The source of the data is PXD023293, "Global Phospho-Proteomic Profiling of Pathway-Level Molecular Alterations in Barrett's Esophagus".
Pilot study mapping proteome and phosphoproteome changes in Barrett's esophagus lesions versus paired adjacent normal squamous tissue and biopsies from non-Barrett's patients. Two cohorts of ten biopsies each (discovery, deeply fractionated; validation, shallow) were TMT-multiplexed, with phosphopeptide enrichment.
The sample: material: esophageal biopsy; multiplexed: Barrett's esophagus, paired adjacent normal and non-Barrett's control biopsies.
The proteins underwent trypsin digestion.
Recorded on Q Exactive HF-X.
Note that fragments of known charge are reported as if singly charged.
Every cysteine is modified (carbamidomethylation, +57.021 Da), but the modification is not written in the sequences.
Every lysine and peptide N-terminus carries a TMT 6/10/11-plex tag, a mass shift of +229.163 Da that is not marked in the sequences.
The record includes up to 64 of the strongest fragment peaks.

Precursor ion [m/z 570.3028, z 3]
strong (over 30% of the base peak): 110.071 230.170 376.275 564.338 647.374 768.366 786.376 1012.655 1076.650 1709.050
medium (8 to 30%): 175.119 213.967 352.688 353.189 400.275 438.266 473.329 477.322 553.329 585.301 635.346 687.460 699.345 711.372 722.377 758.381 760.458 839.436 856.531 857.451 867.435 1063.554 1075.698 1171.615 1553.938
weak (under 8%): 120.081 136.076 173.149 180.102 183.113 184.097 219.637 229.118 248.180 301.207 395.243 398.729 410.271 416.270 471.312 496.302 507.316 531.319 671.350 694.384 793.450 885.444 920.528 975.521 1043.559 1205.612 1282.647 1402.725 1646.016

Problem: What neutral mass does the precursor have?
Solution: 1707.887 Da = 3 × (m/z − 1.00728).

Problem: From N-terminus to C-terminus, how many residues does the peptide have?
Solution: Length: 11 residues.

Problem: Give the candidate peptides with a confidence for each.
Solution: AHM(ox)NSVLM(ox)GMK
Assignment confidence: very high, 99%
Could also be: n/a

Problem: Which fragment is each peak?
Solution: 768.366 (b5-H2O) | 230.170 (intact tag) | 786.376 (b5) | 376.275 (y1) | 564.338 (y3) | 647.374 (y4-CH4SO) | 110.071 (Imm-H) | 760.458 (y5-CH4SO) | 438.266 (b2) | 722.377 (b5-CH4SO) | 699.345 (b4) | 585.301 (b3) | 758.381 (a5) | 635.346 (b4-CH4SO) | 867.435 (b6-H2O) | 711.372 (y4) | 857.451 (a6) | 301.207 (b1) | 671.350 (a4) | 507.316 (y2) | 885.444 (b6) | 410.271 (a2) | 219.637 (b2^2)

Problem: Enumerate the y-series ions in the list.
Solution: y1, y2, y3 and y4.

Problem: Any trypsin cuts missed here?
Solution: None were missed.

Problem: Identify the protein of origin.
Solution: Charged multivesicular body protein 3 (CHMP3, Q9Y3E7), residues 82 to 92.